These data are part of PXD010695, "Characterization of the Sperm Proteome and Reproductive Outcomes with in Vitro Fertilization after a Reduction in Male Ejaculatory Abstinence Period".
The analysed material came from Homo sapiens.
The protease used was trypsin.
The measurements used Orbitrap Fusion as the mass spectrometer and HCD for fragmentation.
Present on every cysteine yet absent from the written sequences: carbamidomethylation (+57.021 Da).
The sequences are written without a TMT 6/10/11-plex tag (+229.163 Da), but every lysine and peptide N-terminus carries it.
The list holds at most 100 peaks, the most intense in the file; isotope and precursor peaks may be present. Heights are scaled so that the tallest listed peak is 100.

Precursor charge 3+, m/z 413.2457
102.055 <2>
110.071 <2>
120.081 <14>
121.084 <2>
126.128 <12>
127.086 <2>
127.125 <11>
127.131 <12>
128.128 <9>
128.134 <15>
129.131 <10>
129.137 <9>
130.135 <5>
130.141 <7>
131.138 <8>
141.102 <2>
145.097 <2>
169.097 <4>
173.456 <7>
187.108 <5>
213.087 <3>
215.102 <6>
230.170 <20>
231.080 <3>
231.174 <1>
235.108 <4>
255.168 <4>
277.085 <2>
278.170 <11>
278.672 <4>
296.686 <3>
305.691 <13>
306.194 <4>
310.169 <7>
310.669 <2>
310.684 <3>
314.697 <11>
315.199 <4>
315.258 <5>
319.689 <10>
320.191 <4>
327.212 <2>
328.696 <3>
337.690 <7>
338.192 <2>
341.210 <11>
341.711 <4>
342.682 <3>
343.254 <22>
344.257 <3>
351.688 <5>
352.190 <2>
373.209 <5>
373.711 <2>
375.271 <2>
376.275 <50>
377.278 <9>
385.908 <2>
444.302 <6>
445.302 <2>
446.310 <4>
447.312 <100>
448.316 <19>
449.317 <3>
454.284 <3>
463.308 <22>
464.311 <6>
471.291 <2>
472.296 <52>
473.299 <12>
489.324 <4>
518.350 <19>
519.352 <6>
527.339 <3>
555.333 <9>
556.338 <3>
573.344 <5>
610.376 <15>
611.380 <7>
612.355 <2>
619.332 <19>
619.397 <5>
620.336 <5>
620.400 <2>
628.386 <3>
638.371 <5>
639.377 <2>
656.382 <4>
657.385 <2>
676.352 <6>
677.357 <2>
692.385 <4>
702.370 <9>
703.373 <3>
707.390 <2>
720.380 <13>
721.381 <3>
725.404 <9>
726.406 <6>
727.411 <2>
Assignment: LEM(ox)TAAK
ID confidence: 99%
Chemical formula: C48[13C]8H98N10[15N]2O16S; Source protein: A-kinase anchor protein 4 (AKAP4, Q5JQC9); Measured neutral mass: 1236.715 Da; Residues the ladder does not order: none
Annotated peaks:
447.312  y2
472.296  b2
376.275  y1
343.254  b1
230.170  intact tag
448.316  y2 iso1
619.332  b3
518.350  y3
128.134  reporter
720.380  b4
473.299  b2 iso1
127.131  reporter
126.128  reporter
127.125  reporter
129.131  reporter
702.370  b4-H2O
555.333  b3-CH4SO
377.278  y1 iso1
128.128  reporter
129.137  reporter
131.138  reporter
130.141  reporter
444.302  a2
519.352  y3 iso1
315.258  a1
130.135  reporter
620.336  b3 iso1
619.397  y4
656.382  b4-CH4SO
692.385  a4
721.381  b4 iso1
703.373  b4-H2O iso1
454.284  b2-H2O
556.338  b3-CH4SO iso1
344.257  b1 iso1
449.317  y2 iso2
445.302  a2 iso1
102.055  imm. E
277.085  int EM(ox)
657.385  b4-CH4SO iso1
620.400  y4 iso1
231.174  intact tag iso1